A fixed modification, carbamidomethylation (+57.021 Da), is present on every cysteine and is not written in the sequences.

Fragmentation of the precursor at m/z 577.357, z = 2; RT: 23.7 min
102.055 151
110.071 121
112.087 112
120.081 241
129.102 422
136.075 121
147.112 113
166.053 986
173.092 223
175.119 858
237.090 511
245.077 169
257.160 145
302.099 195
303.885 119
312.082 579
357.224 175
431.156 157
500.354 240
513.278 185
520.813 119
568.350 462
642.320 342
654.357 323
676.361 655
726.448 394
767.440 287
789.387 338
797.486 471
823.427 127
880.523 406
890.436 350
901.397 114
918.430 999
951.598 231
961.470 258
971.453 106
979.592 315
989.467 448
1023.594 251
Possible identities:
#1 ISRAPEILVR	0.99
Matched intensity: 39% | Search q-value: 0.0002 | Protein: Myomesin-2 (MYOM2, P54296) | Position in protein: 150-159 | Organism: Homo sapiens | Observed mass: 1152.699 Da
Annotated peaks: 102.055: E immonium, 112.087: R-NH3 immonium, 175.119: y1, 257.160: y2-NH3, 357.224: b3, 500.354: y4, 520.813: y9++, 568.350: prec-H2O++, 654.357: b6, 726.448: y6, 767.440: b7, 797.486: y7, 880.523: b8, 951.598: a9, 979.592: b9, 1023.594: y9-NH3

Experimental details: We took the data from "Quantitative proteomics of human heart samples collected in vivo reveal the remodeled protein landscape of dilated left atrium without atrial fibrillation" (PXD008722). Source species: Homo sapiens. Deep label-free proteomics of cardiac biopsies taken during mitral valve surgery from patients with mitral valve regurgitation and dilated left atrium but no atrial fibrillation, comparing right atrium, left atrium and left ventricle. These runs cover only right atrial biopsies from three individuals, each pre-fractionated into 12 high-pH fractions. Sample details: material: right atrium biopsy; clinical group: mitral valve regurgitation; fraction: 8. Peptides were generated by digestion with trypsin. The spectra come from Q Exactive, and fragmentation was by HCD.